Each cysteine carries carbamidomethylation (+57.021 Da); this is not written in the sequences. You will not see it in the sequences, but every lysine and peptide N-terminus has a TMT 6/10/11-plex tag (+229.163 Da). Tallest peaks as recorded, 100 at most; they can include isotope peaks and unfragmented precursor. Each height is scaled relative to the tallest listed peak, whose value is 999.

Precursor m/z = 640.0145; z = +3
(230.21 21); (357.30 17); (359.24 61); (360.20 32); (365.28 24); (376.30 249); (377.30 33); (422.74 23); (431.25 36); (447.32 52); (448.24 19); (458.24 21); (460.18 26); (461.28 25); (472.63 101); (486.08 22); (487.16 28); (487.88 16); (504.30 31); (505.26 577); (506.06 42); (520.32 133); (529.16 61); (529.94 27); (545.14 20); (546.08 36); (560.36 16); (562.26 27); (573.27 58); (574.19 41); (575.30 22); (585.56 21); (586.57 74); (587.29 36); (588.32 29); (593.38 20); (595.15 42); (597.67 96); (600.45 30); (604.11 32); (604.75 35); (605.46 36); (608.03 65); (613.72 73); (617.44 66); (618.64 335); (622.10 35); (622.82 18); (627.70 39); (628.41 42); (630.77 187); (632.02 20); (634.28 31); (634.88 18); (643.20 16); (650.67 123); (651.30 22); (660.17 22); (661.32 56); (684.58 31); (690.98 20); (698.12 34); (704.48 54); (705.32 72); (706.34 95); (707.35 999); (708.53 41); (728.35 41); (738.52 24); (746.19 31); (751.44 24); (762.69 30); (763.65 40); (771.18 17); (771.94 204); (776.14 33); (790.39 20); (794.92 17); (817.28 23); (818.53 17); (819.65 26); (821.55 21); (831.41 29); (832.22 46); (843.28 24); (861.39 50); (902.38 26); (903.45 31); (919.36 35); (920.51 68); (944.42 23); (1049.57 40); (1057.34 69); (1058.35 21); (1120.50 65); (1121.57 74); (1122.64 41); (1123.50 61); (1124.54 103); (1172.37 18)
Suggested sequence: QQNQDTLDQLEK 99%
Mods: only the fixed ones
Formula: C75[13C]8H138N20[15N]2O29
Bond coverage: 5 of 11
Protein: Golgin subfamily A member 2 (Golga2, Q921M4)
Order not fixed by the main ion series: Q1-T6, D8-Q9
Assigned peaks:
376.30  y1
377.30  y1 isotope
458.24  a2
472.63  b6++
505.26  y2
520.32  b7-H2O++
618.64  y3
650.67  b9++
707.35  b10++
771.94  b11++ or y11-H2O++
861.39  y5
944.42  b6

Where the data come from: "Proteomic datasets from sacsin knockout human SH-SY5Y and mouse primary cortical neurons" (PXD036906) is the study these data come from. The sample material stems from Mus musculus. Digested with trypsin. Fragmentation was done with CID. Fragment m/z values are accurate only to about 0.5.